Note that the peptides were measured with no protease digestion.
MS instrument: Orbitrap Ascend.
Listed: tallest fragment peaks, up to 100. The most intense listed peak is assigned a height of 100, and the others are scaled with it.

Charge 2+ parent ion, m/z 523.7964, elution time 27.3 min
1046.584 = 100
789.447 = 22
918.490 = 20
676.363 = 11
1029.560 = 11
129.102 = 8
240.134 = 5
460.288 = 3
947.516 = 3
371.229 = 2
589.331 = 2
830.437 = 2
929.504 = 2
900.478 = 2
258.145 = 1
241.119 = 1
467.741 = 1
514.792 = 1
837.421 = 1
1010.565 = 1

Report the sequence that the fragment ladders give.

At charge 2+, a precursor m/z of 523.7964 gives a neutral mass of 1045.578 Da.

y series read C-terminus first; origin at water plus a proton (19.018):
y? 460.288: +441.270 = residues not identified by this step
y? 589.331: +129.043 = E
y? 676.363: +87.032 = S
y? 789.447: +113.084 = L/I
y? 918.490: +129.043 = E
Gap from the last y ion to MH+: 128.10 = K

With a proton (1.007) as the starting point, the b ladder from the N-terminus reads:
b2 258.145: +257.138 = a gap, perhaps E + K, or R + T
b3 371.229: +113.084 = L/I
b? 830.437: +459.208 = residues not identified by this step
b? 929.504: +99.067 = V
Subtracting water and the last b ion from MH+: 99.07 = V

Joining the ladders at b 830.437 and y 460.288: 243.13 = a gap, perhaps D + K, or R + S

Putting the steps together: KELSE(243.13 Da)VV. This is not a full sequence. L stands for leucine or isoleucine, which have the same mass.

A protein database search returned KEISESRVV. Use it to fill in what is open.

Gap 243.13 -> SR (243.133)
Total: 1045.577 Da calculated, 1045.578 Da from the precursor.

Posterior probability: 0.99
Interpreted peaks:
parent	1046.58
y7	789.45
y8	918.49
y6	676.36
b2-H2O	240.13
y4	460.29
b3	371.23
y5	589.33
b7	830.44
b8	929.50
y8-H2O	900.48
b2	258.15
b2-NH3	241.12
parent-H2O^2+	514.79